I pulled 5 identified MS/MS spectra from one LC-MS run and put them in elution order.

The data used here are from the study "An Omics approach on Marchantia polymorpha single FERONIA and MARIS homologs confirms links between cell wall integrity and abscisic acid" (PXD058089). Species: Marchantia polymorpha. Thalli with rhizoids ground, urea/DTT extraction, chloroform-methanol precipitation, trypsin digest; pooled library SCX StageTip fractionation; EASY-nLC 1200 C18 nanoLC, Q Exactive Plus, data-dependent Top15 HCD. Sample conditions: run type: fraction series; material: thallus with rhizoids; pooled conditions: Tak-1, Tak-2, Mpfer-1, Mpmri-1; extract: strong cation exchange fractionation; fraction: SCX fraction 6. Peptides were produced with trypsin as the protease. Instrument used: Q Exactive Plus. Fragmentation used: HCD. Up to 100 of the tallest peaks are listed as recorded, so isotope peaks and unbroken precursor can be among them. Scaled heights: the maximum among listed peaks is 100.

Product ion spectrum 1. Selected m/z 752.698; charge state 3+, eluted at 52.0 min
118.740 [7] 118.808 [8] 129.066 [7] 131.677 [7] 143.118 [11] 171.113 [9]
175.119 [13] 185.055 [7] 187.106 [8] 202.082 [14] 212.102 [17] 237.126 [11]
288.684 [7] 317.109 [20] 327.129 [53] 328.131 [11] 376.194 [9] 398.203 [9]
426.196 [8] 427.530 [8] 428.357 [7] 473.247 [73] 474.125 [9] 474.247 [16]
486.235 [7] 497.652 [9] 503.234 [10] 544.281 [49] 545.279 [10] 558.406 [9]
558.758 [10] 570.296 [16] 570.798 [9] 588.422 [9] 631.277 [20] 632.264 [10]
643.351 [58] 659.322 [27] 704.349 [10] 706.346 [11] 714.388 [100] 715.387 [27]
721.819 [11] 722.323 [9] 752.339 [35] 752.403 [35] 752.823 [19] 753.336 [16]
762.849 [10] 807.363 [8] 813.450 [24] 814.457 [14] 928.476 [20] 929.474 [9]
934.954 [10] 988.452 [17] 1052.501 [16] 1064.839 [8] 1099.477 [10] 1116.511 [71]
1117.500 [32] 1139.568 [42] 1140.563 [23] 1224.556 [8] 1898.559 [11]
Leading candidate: SNDASRPM(ox)IQPNDVAVAPGSGR selected as M+1 (confidence 0.98)
Modifications: oxidation on M8 | Chemical formula: C91H151N31O34S | Calculated mass: 2254.0760 Da | Protein match: SMP-30/Gluconolactonase/LRE-like region domain-containing protein (Mp_1g25000, A0AAF6AU18)
Fragment annotation:
  143.118 VA-CO internal
  171.113 VA internal
  175.119 y(1)
  185.055 b(2)-NH3
  202.082 b(2)
  212.102 PN internal
  237.126 y(5)^2+
  317.109 b(3)
  327.129 PND internal
  328.131 PND internal isotope
  376.194 y(4)
  426.196 PNDV internal
  473.247 y(5)
  474.247 y(5) isotope
  486.235 PM(ox)IQ internal
  544.281 y(6)
  558.758 b(10)^2+
  570.296 y(12)^2+
  570.798 y(12)^2+ isotope
  631.277 b(6)
  643.351 y(7)
  714.388 y(8)
  715.387 y(8) isotope
  721.819 b(13)^2+
  722.323 b(13)^2+ isotope
  762.849 b(14)-NH3^2+
  813.450 y(9)
  814.457 y(9) isotope
  928.476 y(10)
  929.474 y(10) isotope
  988.452 b(9)
  1099.477 b(10)-NH3
  1116.511 b(10)
  1139.568 y(12)
  1140.563 y(12) isotope

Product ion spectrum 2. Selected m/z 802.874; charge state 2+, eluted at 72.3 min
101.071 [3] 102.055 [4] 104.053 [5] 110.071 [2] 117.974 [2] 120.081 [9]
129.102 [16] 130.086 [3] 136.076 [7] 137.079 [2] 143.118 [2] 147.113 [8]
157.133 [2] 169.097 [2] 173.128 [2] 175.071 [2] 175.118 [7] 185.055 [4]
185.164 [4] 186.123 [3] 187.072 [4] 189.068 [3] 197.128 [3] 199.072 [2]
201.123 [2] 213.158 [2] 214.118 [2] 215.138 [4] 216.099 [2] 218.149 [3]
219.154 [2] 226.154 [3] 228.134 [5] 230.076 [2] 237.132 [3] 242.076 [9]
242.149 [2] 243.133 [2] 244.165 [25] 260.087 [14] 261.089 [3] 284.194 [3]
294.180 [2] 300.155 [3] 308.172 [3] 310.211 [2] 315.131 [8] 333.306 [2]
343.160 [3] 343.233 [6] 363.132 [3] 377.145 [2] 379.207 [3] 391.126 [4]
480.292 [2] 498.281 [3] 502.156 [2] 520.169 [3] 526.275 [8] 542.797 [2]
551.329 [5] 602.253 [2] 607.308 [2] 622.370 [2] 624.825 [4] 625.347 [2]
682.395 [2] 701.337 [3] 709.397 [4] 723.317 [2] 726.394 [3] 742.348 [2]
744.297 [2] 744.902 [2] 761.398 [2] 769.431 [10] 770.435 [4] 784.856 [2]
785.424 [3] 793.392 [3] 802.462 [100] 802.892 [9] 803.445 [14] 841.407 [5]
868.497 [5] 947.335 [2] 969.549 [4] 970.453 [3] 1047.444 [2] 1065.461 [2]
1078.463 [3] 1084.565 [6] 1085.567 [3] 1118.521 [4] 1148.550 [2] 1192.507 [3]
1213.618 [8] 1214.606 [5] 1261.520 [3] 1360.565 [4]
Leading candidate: DSGMEDTVFAAHVPK selected as M+1 (confidence 0.99)
Modifications: none | Chemical formula: C69H106N18O24S | Calculated mass: 1602.7348 Da
Fragment annotation:
  102.055 immonium E
  104.053 immonium M
  110.071 immonium H
  120.081 immonium F
  129.102 y(1)-H2O
  130.086 y(1)-NH3
  147.113 y(1)
  173.128 TV-CO internal
  175.071 a(2)
  185.055 b(2)-H2O
  189.068 GM internal
  197.128 VP internal
  201.123 TV internal
  226.154 y(2)-H2O
  242.076 b(3)-H2O
  244.165 y(2)
  260.087 b(3)
  261.089 ME internal
  308.172 AHV internal
  343.233 y(3)
  363.132 a(4)
  379.207 AAHV internal
  391.126 b(4)
  480.292 y(4)
  502.156 b(5)-H2O
  520.169 b(5)
  542.797 y(10)^2+
  551.329 y(5)
  607.308 y(11)^2+
  622.370 y(6)
  701.337 y(13)^2+
  769.431 y(7)
  770.435 y(7) isotope
  868.497 y(8)
  969.549 y(9)
  1084.565 y(10)
  1085.567 y(10) isotope
  1213.618 y(11)
  1261.520 b(12)
  1360.565 b(13)

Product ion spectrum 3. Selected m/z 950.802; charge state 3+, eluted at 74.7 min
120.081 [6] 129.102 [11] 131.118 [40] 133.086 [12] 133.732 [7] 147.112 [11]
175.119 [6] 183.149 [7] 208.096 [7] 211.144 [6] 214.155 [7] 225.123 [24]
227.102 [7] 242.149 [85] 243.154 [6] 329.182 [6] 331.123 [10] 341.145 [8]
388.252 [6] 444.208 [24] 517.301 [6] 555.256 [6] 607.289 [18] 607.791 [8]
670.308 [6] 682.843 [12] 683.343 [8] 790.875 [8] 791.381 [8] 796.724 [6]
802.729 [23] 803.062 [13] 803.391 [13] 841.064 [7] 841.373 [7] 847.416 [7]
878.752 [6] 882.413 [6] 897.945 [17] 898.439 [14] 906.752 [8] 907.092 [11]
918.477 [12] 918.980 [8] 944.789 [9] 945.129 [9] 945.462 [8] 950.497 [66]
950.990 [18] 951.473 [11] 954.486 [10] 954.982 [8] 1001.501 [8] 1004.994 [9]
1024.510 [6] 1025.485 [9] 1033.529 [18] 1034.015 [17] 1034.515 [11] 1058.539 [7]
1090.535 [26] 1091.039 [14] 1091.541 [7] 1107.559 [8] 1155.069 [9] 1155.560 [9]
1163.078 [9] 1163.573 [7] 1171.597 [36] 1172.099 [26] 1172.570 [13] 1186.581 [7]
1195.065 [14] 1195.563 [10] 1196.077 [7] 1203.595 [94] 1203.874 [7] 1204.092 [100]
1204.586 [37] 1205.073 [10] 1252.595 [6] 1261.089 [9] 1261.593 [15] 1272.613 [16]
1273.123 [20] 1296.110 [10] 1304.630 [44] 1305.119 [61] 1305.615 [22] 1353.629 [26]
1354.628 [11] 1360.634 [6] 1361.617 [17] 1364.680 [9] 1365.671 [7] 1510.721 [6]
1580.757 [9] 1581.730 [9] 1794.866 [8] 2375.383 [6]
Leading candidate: IQSDPENGTITITDSGIGM(ox)TREELQK selected as M+1 (confidence 0.99)
Modifications: oxidation on M19 | Chemical formula: C117H197N33O47S | Calculated mass: 2848.3760 Da
Fragment annotation:
  129.102 y(1)-H2O
  147.112 y(1)
  214.155 a(2)
  225.123 b(2)-NH3
  227.102 PE internal
  242.149 b(2)
  243.154 b(2) isotope
  329.182 b(3)
  331.123 QSD internal
  341.145 PEN internal
  388.252 y(3)
  444.208 b(4)
  517.301 y(4)
  670.308 b(6)
  682.843 y(12)^2+
  683.343 y(12)^2+ isotope
  790.875 y(14)^2+
  791.381 y(14)^2+ isotope
  841.373 b(8)
  847.416 y(15)^2+
  897.945 y(16)^2+
  898.439 y(16)^2+ isotope
  944.789 p-NH3^3+
  945.129 p-NH3^3+ isotope
  945.462 p-NH3^3+ 2nd isotope
  954.486 y(17)^2+
  954.982 y(17)^2+ isotope
  1004.994 y(18)^2+
  1024.510 y(19)-H2O^2+
  1033.529 y(19)^2+
  1058.539 y(20)-CH4SO^2+
  1090.535 y(20)^2+
  1091.039 y(20)^2+ isotope
  1091.541 y(20)^2+ 2nd isotope
  1107.559 y(9)
  1155.069 y(21)^2+
  1171.597 y(22)-CH4SO^2+
  1172.099 y(22)-CH4SO^2+ isotope
  1195.065 y(22)-NH3^2+
  1195.563 y(22)-NH3^2+ isotope
  1203.595 y(22)^2+
  1204.092 y(22)^2+ isotope
  1204.586 y(22)^2+ 2nd isotope
  1252.595 b(12)-NH3
  1261.089 y(23)^2+
  1261.593 y(23)^2+ isotope
  1272.613 y(24)-CH4SO^2+
  1273.123 y(24)-CH4SO^2+ isotope
  1296.110 y(24)-NH3^2+
  1304.630 y(24)^2+
  1353.629 b(13)-NH3
  1354.628 b(13)-NH3 isotope
  1364.680 y(12)
  1580.757 y(14)
  1794.866 y(16)

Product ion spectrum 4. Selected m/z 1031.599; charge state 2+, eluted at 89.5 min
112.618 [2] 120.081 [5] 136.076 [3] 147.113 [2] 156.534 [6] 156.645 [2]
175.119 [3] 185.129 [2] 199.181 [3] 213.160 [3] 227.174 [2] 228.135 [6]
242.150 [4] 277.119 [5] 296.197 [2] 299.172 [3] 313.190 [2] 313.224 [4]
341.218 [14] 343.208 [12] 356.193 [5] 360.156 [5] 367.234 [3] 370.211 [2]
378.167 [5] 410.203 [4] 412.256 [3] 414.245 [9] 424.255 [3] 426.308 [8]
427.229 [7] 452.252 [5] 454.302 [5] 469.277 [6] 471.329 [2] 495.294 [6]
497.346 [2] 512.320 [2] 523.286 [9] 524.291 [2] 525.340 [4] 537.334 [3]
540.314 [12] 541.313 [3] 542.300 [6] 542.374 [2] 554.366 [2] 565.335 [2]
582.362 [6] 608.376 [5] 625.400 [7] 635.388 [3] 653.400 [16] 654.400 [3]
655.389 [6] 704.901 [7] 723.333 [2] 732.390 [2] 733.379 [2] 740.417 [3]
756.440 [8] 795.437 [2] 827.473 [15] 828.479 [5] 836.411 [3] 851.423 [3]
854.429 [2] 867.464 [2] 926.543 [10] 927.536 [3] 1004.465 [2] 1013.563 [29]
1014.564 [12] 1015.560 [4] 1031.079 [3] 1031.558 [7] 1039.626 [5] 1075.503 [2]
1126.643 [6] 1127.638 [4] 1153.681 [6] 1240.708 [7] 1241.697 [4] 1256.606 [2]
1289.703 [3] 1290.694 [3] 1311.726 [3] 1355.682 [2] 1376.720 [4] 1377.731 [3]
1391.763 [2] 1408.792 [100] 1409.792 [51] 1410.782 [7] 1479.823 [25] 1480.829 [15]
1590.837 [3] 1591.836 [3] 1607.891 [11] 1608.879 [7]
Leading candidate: LLGGLQAPASNLVATLQAPAR selected as M+1 (confidence 0.99)
Modifications: none | Chemical formula: C91H157N27O27 | Calculated mass: 2060.1742 Da
Fragment annotation:
  175.119 y(1)
  199.181 a(2)
  213.160 LV internal
  227.174 b(2)
  228.135 NL internal
  242.150 LQ internal
  299.172 GLQ internal
  313.224 a(4)
  341.218 b(4)
  343.208 y(3)
  356.193 GGLQ internal
  370.211 GLQA internal
  414.245 y(4)
  426.308 a(5)
  454.302 b(5)
  542.300 y(5)
  554.366 a(6)
  565.335 b(6)-NH3
  582.362 b(6)
  625.400 a(7)
  635.388 b(7)-H2O
  653.400 b(7)
  654.400 b(7) isotope
  655.389 y(6)
  704.901 y(14)^2+
  740.417 y(15)^2+
  756.440 y(7)
  795.437 y(16)-H2O^2+
  827.473 y(8)
  828.479 y(8) isotope
  926.543 y(9)
  1039.626 y(10)
  1153.681 y(11)
  1240.708 y(12)
  1311.726 y(13)
  1391.763 y(14)-NH3
  1408.792 y(14)
  1409.792 y(14) isotope
  1479.823 y(15)
  1480.829 y(15) isotope
  1607.891 y(16)

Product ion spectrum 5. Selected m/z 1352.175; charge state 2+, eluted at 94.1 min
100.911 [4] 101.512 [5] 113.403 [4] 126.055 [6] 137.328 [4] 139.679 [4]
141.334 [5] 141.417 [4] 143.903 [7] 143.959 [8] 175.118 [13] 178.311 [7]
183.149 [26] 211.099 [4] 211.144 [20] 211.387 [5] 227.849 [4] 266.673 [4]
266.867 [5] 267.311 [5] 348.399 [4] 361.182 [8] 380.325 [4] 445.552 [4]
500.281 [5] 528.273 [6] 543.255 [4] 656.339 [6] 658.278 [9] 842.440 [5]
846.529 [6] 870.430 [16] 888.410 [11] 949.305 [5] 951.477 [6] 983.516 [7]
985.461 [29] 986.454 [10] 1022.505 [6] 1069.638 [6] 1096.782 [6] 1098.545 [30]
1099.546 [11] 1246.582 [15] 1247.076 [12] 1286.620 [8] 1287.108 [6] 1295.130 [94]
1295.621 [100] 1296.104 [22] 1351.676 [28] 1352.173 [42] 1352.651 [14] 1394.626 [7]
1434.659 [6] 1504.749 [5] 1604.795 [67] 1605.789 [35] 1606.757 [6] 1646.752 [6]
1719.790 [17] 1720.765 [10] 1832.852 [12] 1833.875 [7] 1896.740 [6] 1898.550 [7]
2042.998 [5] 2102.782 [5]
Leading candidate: IPPGYQDVLDPLNEEALNSLYGER selected as M+1 (confidence 0.90)
Modifications: none | Chemical formula: C120H184N30O41 | Calculated mass: 2701.3235 Da | Protein match: PsbP C-terminal domain-containing protein (AXG93_1487s1320, A0A176WQL4)
Fragment annotation:
  175.118 y(1)
  183.149 a(2)
  211.144 b(2)
  361.182 y(3)
  528.273 b(5)
  543.255 PPGYQ internal
  656.339 b(6)
  658.278 PPGYQD internal
  842.440 a(8)
  870.430 b(8)
  951.477 y(8)
  983.516 b(9)
  1022.505 y(9)
  1098.545 b(10)
  1099.546 b(10) isotope
  1246.582 y(22)^2+
  1247.076 y(22)^2+ isotope
  1286.620 y(23)-NH3^2+
  1295.130 y(23)^2+
  1295.621 y(23)^2+ isotope
  1394.626 y(12)
  1604.795 y(14)
  1605.789 y(14) isotope
  1719.790 y(15)